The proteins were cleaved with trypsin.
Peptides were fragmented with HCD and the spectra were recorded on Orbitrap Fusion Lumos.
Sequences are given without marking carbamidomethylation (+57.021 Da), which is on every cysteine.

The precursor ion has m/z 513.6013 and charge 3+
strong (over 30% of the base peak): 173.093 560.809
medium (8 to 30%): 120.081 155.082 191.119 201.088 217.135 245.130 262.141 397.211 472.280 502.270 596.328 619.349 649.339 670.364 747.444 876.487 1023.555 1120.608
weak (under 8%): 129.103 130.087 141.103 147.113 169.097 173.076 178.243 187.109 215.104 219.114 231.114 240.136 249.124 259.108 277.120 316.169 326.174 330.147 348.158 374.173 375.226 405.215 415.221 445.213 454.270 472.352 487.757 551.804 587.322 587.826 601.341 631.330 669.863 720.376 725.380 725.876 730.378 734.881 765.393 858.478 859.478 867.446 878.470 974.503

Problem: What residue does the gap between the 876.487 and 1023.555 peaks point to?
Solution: With a residue mass of 147.068, phenylalanine (F) matches the gap of 147.068.

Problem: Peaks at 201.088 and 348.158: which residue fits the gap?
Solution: A gap of 147.070 fits phenylalanine (F), residue mass 147.068.

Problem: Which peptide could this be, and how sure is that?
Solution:
1. AEFAPFEKFPLDK	0.99

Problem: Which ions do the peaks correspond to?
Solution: immonium F = 120.081, y1-H2O = 129.103, y1-NH3 = 130.087, int AP-CO = 141.103, y1 = 147.113, int AP = 169.097, a2 = 173.093, int FA-CO = 191.119, b2 = 201.088, int PF-CO = 217.135, int FA = 219.114, int PF = 245.130, int EF-CO = 249.124, int EF-H2O = 259.108, y2 = 262.141, int EF = 277.120, int FAP = 316.169, int PLD = 326.174, b3-H2O = 330.147, b3 = 348.158, int PFE = 374.173, y3 = 375.226, int FEK = 405.215, int EFAP = 445.213, y4-H2O = 454.270, y4 = 472.280, int PFEK = 502.270, y9-H2O^2 = 551.804, y9^2 = 560.809, y10-H2O^2 = 587.322, y10-H2O^2 M+1 = 587.826, y10^2 = 596.328, y5-H2O = 601.341, y5 = 619.349, int PFEKF = 649.339, y11^2 = 669.863, y11^2 M+1 = 670.364, y12-H2O^2 = 725.380, y12-NH3^2 = 725.876, y6 = 747.444, y7-H2O = 858.478, y7 = 876.487, y8 = 1023.555, y9 = 1120.608

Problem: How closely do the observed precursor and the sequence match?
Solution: The error is +0.3 ppm relative to the theoretical m/z of 513.6012.

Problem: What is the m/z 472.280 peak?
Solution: That peak, m/z 472.280, is y4: the last 4 residues (PLDK), charge 1+.

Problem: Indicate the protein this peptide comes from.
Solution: Vitellogenin-1 (vit-1, P55155), residues 319 to 331 (shared; other genes: 1).

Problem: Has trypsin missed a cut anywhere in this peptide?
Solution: 1, on the C-terminal side of K8.